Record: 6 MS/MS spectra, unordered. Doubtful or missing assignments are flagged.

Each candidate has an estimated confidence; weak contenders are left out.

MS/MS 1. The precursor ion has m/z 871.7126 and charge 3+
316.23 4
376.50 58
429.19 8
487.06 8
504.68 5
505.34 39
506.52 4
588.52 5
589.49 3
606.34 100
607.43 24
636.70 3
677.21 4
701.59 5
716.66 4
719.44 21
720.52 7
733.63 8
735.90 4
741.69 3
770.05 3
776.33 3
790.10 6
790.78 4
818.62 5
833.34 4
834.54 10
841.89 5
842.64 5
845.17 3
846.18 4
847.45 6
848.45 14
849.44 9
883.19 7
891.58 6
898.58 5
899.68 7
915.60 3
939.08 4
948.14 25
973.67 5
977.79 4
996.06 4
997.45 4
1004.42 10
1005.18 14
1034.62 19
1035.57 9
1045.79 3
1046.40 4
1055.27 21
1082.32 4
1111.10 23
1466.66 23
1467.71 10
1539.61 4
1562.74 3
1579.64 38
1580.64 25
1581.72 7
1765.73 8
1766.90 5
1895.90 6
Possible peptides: {"[Acetyl]-AGNANS[Phospho]DDEFHDAIGEEITEK[TMT6plex]": "99%"}
Assigned peaks:
316.23 4 ?
376.50 58 y1
429.19 8 ?
487.06 8 ?
504.68 5 ?
505.34 39 y2
506.52 4 y2 M+1
588.52 5 y3-H2O
589.49 3 ?
606.34 100 y3
607.43 24 y3 M+1
636.70 3 ?
677.21 4 ?
701.59 5 y4-H2O
716.66 4 ?
719.44 21 y4
720.52 7 y4 M+1
733.63 8 b13++
735.90 4 y11++
741.69 3 b14-H3PO4++
770.05 3 b15-H3PO4++
776.33 3 ?
790.10 6 ?
790.78 4 ?
818.62 5 ?
833.34 4 ?
834.54 10 b16-H3PO4++
841.89 5 ?
842.64 5 ?
845.17 3 ?
846.18 4 ?
847.45 6 ?
848.45 14 y5
849.44 9 y5 M+1
883.19 7 ?
891.58 6 ?
898.58 5 ?
899.68 7 ?
915.60 3 ?
939.08 4 b17-H2O++
948.14 25 b17++
973.67 5 ?
977.79 4 y6
996.06 4 ?
997.45 4 ?
1004.42 10 b18++
1005.18 14 ?
1034.62 19 y7
1035.57 9 y7 M+1
1045.79 3 ?
1046.40 4 ?
1055.27 21 b19++
1082.32 4 ?
1111.10 23 ?
1466.66 23 b13
1467.71 10 b13 M+1
1539.61 4 ?
1562.74 3 ?
1579.64 38 b14
1580.64 25 b14 M+1
1581.72 7 ?
1765.73 8 b16
1766.90 5 b16 M+1
1895.90 6 ?

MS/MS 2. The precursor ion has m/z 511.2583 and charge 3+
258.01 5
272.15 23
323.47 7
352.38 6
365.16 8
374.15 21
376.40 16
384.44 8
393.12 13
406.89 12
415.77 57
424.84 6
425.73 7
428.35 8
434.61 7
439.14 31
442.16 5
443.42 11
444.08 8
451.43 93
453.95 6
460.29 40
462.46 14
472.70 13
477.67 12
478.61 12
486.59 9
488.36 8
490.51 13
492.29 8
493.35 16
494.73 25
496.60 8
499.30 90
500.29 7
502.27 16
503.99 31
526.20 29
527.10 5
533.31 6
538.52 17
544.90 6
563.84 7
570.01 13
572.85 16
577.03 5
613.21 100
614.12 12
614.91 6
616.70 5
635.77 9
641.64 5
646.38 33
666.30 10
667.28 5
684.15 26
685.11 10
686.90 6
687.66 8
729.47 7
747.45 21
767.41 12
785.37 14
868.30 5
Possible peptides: {"[TMT6plex]-TTTITTASSS[Phospho]PR": "80%", "[TMT6plex]-TTTITTASS[Phospho]SPR": "15%"}
Same sequence; the site is what is uncertain.
Assigned peaks for the leading candidate:
258.01 5 ?
272.15 23 y2
323.47 7 ?
352.38 6 ?
365.16 8 ?
374.15 21 ?
376.40 16 ?
384.44 8 ?
393.12 13 y7++
406.89 12 ?
415.77 57 b6-H2O++
424.84 6 b6++
425.73 7 ?
428.35 8 ?
434.61 7 ?
439.14 31 y3
442.16 5 ?
443.42 11 ?
444.08 8 ?
451.43 93 b7-H2O++ or y9-H3PO4++
453.95 6 ?
460.29 40 b7++
462.46 14 ?
472.70 13 ?
477.67 12 ?
478.61 12 parent-H3PO4+++
486.59 9 ?
488.36 8 ?
490.51 13 ?
492.29 8 ?
493.35 16 ?
494.73 25 b8-H2O++
496.60 8 ?
499.30 90 ?
500.29 7 ?
502.27 16 ?
503.99 31 b8++
526.20 29 y4
527.10 5 y4 M+1
533.31 6 b3
538.52 17 b9-H2O++
544.90 6 ?
563.84 7 ?
570.01 13 ?
572.85 16 ?
577.03 5 ?
613.21 100 y5
614.12 12 y5 M+1
614.91 6 ?
616.70 5 ?
635.77 9 ?
641.64 5 ?
646.38 33 b4
666.30 10 ?
667.28 5 ?
684.15 26 y6
685.11 10 y6 M+1
686.90 6 ?
687.66 8 ?
729.47 7 b5-H2O
747.45 21 b5
767.41 12 ?
785.37 14 y7
868.30 5 y8-H2O

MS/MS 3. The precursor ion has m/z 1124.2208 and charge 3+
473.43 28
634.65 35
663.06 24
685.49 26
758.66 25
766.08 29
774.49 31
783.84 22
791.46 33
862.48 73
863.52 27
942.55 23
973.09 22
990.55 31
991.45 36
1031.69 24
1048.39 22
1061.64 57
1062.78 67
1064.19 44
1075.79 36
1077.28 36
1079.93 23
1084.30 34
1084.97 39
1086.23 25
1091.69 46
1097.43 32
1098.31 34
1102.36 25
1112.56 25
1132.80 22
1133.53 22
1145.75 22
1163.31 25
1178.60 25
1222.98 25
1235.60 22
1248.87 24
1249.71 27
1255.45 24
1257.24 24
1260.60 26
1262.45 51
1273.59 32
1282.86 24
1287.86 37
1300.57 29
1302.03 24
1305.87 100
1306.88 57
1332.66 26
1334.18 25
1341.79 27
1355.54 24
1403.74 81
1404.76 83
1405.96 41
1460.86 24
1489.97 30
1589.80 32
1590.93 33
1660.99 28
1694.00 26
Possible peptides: {"[TMT6plex]-SWSEEAAAAEAAGES[Phospho]PIVGSVSLAQTGEK[TMT6plex]": "95%"}
Assigned peaks:
473.43 28 ?
634.65 35 ?
663.06 24 ?
685.49 26 ?
758.66 25 ?
766.08 29 ?
774.49 31 ?
783.84 22 ?
791.46 33 y5
862.48 73 y6
863.52 27 y6 M+1
942.55 23 ?
973.09 22 ?
990.55 31 b7
991.45 36 ?
1031.69 24 ?
1048.39 22 ?
1061.64 57 b8
1062.78 67 y8
1064.19 44 ?
1075.79 36 ?
1077.28 36 ?
1079.93 23 ?
1084.30 34 ?
1084.97 39 ?
1086.23 25 ?
1091.69 46 parent-H3PO4+++
1097.43 32 ?
1098.31 34 ?
1102.36 25 ?
1112.56 25 ?
1132.80 22 b9
1133.53 22 ?
1145.75 22 ?
1163.31 25 ?
1178.60 25 ?
1222.98 25 ?
1235.60 22 ?
1248.87 24 y10
1249.71 27 ?
1255.45 24 b23++
1257.24 24 ?
1260.60 26 ?
1262.45 51 y24++
1273.59 32 ?
1282.86 24 ?
1287.86 37 ?
1300.57 29 ?
1302.03 24 ?
1305.87 100 y11
1306.88 57 y11 M+1
1332.66 26 b11
1334.18 25 ?
1341.79 27 ?
1355.54 24 ?
1403.74 81 b12
1404.76 83 y12
1405.96 41 ?
1460.86 24 b13
1489.97 30 ?
1589.80 32 b14
1590.93 33 b14 M+1
1660.99 28 ?
1694.00 26 ?

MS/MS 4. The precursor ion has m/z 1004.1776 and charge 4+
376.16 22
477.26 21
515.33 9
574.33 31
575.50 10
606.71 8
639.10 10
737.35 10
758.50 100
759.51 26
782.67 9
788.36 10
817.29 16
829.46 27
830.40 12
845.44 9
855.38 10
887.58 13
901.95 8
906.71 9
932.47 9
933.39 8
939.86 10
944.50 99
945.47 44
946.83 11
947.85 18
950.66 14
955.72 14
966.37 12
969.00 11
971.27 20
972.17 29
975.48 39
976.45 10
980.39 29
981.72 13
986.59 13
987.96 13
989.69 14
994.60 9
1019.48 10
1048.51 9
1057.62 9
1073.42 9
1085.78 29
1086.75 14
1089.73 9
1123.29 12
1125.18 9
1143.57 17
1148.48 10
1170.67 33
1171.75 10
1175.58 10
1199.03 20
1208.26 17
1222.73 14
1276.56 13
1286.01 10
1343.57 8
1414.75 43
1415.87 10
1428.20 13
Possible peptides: {"[TMT6plex]-IQNDEDPEDEGEEDGDGDGS[Phospho]GAELANNSSPSPTK[TMT6plex]": "75%", "[TMT6plex]-IQNDEDPEDEGEEDGDGDGSGAELANNS[Phospho]SPSPTK[TMT6plex]": "10%", "[TMT6plex]-IQNDEDPEDEGEEDGDGDGSGAELANNSS[Phospho]PSPTK[TMT6plex]": "5%"}
Same sequence; the site is what is uncertain.
Assigned peaks for the leading candidate:
376.16 22 y1
477.26 21 y2
515.33 9 ?
574.33 31 y3
575.50 10 y3 M+1
606.71 8 ?
639.10 10 ?
737.35 10 ?
758.50 100 y5
759.51 26 y5 M+1
782.67 9 ?
788.36 10 ?
817.29 16 ?
829.46 27 b5
830.40 12 b5 M+1
845.44 9 y6
855.38 10 ?
887.58 13 ?
901.95 8 ?
906.71 9 ?
932.47 9 y7
933.39 8 ?
939.86 10 ?
944.50 99 b6
945.47 44 b6 M+1
946.83 11 ?
947.85 18 ?
950.66 14 y18-H3PO4++
955.72 14 ?
966.37 12 ?
969.00 11 ?
971.27 20 y17++
972.17 29 ?
975.48 39 ?
976.45 10 ?
980.39 29 ?
981.72 13 ?
986.59 13 ?
987.96 13 ?
989.69 14 ?
994.60 9 ?
1019.48 10 ?
1048.51 9 ?
1057.62 9 ?
1073.42 9 ?
1085.78 29 y20++
1086.75 14 ?
1089.73 9 ?
1123.29 12 ?
1125.18 9 ?
1143.57 17 ?
1148.48 10 ?
1170.67 33 b8
1171.75 10 b8 M+1
1175.58 10 ?
1199.03 20 ?
1208.26 17 ?
1222.73 14 ?
1276.56 13 ?
1286.01 10 ?
1343.57 8 ?
1414.75 43 b10
1415.87 10 b10 M+1
1428.20 13 ?

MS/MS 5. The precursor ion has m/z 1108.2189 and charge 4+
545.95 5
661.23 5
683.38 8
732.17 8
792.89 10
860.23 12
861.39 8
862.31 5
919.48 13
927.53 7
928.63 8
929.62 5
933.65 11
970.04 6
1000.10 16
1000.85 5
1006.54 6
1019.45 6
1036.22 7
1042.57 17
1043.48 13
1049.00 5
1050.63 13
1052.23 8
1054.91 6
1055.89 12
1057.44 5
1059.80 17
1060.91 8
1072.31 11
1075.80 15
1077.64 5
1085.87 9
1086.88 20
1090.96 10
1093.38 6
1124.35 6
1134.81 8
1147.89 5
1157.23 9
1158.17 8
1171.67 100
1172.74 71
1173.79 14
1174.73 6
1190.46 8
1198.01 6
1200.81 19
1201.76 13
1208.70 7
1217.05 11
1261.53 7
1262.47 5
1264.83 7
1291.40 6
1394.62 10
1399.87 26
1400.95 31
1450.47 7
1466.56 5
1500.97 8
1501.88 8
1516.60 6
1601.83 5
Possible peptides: {"[TMT6plex]-LGLGIDEDEPMTTDDAQSAGDAPS[Phospho]LVEDTEDASHM[Oxidation]EEVD": "35%", "[TMT6plex]-LGLGIDEDEPMTTDDAQSAGDAPSLVEDT[Phospho]EDASHM[Oxidation]EEVD": "20%", "[TMT6plex]-LGLGIDEDEPMTT[Phospho]DDAQSAGDAPSLVEDTEDASHM[Oxidation]EEVD": "10%", "[TMT6plex]-LGLGIDEDEPMTTDDAQS[Phospho]AGDAPSLVEDTEDASHM[Oxidation]EEVD": "10%"}
Same sequence; the site is what is uncertain.
Assigned peaks for the leading candidate:
545.95 5 ?
661.23 5 ?
683.38 8 b5
732.17 8 ?
792.89 10 ?
860.23 12 ?
861.39 8 ?
862.31 5 ?
919.48 13 ?
927.53 7 b7
928.63 8 ?
929.62 5 ?
933.65 11 y8
970.04 6 ?
1000.10 16 y17++
1000.85 5 ?
1006.54 6 ?
1019.45 6 ?
1036.22 7 ?
1042.57 17 b8
1043.48 13 b8 M+1
1049.00 5 ?
1050.63 13 ?
1052.23 8 ?
1054.91 6 ?
1055.89 12 ?
1057.44 5 ?
1059.80 17 b18++
1060.91 8 ?
1072.31 11 ?
1075.80 15 ?
1077.64 5 ?
1085.87 9 ?
1086.88 20 ?
1090.96 10 ?
1093.38 6 ?
1124.35 6 ?
1134.81 8 ?
1147.89 5 ?
1157.23 9 y21++
1158.17 8 ?
1171.67 100 b9
1172.74 71 b9 M+1
1173.79 14 ?
1174.73 6 ?
1190.46 8 ?
1198.01 6 ?
1200.81 19 y22++
1201.76 13 ?
1208.70 7 ?
1217.05 11 b22++
1261.53 7 ?
1262.47 5 ?
1264.83 7 y23++
1291.40 6 ?
1394.62 10 ?
1399.87 26 b11
1400.95 31 ?
1450.47 7 ?
1466.56 5 ?
1500.97 8 b12
1501.88 8 b12 M+1
1516.60 6 ?
1601.83 5 b13

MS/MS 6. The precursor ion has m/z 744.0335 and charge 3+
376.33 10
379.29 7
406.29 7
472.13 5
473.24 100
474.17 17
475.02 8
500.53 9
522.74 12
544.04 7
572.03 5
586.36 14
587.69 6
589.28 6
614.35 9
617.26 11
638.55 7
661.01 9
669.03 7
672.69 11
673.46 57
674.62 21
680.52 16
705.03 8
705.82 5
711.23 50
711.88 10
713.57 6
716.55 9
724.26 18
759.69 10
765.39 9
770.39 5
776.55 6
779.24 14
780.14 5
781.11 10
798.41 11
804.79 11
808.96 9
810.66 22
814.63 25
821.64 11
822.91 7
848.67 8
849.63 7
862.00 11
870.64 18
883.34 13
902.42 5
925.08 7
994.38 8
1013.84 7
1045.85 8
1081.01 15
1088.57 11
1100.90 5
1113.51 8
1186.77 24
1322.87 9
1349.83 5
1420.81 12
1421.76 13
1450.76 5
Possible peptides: {"[TMT6plex]-SNS[Phospho]DGLSTDYAHSLPK[TMT6plex]": "65%", "[TMT6plex]-S[Phospho]NSDGLSTDYAHSLPK[TMT6plex]": "35%"}
Same sequence; the site is what is uncertain.
Assigned peaks for the leading candidate:
376.33 10 y1
379.29 7 ?
406.29 7 ?
472.13 5 ?
473.24 100 y2
474.17 17 y2 M+1
475.02 8 ?
500.53 9 ?
522.74 12 y7++
544.04 7 ?
572.03 5 ?
586.36 14 y3
587.69 6 ?
589.28 6 ?
614.35 9 ?
617.26 11 ?
638.55 7 ?
661.01 9 ?
669.03 7 ?
672.69 11 ?
673.46 57 y4
674.62 21 ?
680.52 16 ?
705.03 8 ?
705.82 5 ?
711.23 50 ?
711.88 10 ?
713.57 6 ?
716.55 9 ?
724.26 18 ?
759.69 10 y12++
765.39 9 ?
770.39 5 b5
776.55 6 ?
779.24 14 b12++
780.14 5 ?
781.11 10 ?
798.41 11 ?
804.79 11 ?
808.96 9 ?
810.66 22 y5
814.63 25 ?
821.64 11 ?
822.91 7 b13++
848.67 8 ?
849.63 7 ?
862.00 11 ?
870.64 18 b14-H2O++
883.34 13 b6
902.42 5 ?
925.08 7 ?
994.38 8 ?
1013.84 7 ?
1045.85 8 ?
1081.01 15 ?
1088.57 11 b9-H3PO4
1100.90 5 ?
1113.51 8 ?
1186.77 24 ?
1322.87 9 ?
1349.83 5 ?
1420.81 12 ?
1421.76 13 ?
1450.76 5 ?

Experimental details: Derived from Drosophila melanogaster. The study examines how the calcium-activated phosphatase calcineurin regulates protein phosphorylation and abundance during egg stimulation in Drosophila. Mature oocytes and activated unfertilized eggs from control females and from females with germline calcineurin perturbation (CanB2 knockdown or constitutively active CnA) were compared by TMT10plex-labelled global proteomics and TiO2-enriched phosphoproteomics. Sample conditions: material: mature oocytes and activated unfertilized eggs (mixed in TMT set); extract: global proteome (high-pH reversed-phase fractions combined); mixed conditions: control and calcineurin-perturbed germline, oocyte and activated egg. Digestion protease: trypsin. Mass spectrometer: Orbitrap Fusion. Fragments were measured at unit resolution, so match them within 0.5 m/z.